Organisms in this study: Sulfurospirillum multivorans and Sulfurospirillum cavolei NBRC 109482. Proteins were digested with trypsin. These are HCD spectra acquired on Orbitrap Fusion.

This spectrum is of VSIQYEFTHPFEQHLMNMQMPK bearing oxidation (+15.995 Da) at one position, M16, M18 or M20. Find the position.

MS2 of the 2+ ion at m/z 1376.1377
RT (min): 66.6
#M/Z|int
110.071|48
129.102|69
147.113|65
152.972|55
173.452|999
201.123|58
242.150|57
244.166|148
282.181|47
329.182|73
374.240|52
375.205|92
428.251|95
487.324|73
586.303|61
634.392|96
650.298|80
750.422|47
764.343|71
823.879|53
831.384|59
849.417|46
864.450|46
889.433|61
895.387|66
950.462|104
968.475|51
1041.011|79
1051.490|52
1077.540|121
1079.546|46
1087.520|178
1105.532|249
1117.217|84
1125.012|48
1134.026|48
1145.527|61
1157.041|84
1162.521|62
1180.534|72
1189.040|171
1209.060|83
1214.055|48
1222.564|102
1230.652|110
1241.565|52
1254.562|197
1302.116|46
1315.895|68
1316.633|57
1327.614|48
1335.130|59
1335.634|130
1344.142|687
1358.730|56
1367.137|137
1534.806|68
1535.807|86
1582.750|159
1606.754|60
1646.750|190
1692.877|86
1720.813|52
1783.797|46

The residue carrying it is M18: VSIQYEFTHPFEQHLMNM(ox)QMPK. The ions y5 at 650.298, y6 at 764.343 and b17 2+ at 1051.490 fit M18 and not M16. The evidence from y3 at 375.205, b18 2+ at 1125.012 and b19 2+ at 1189.040 fits M18 and not M20.

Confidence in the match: 0.99
Labelled peaks: precursor-CH4SO 2+ at 1344.142 | b9 at 1105.532 | b20 2+ at 1254.562 | y13 at 1646.750 | b9-H2O at 1087.520 | b19 2+ at 1189.040 | y13-CH4SO at 1582.750 | y2 at 244.166 | precursor-H2O 2+ at 1367.137 | a9 at 1077.540 | b8-H2O at 950.462 | b4 at 428.251 | y3 at 375.205 | y5 at 650.298 | int(SIQ) at 329.182 | b19-NH3 2+ at 1180.534 | y6 at 764.343 | y1-H2O at 129.102 | y7 at 895.387 | y1 at 147.113 | y18 2+ at 1162.521 | y9 at 1145.527 | y5-CH4SO at 586.303 | b13 at 1606.754 | y7-CH4SO at 831.384 | y13 2+ at 823.879 | b17 2+ at 1051.490 | b8 at 968.475 | immonium H at 110.071 | b18 2+ at 1125.012 | b3-H2O at 282.181 | y14 at 1783.797 | b7-H2O at 849.417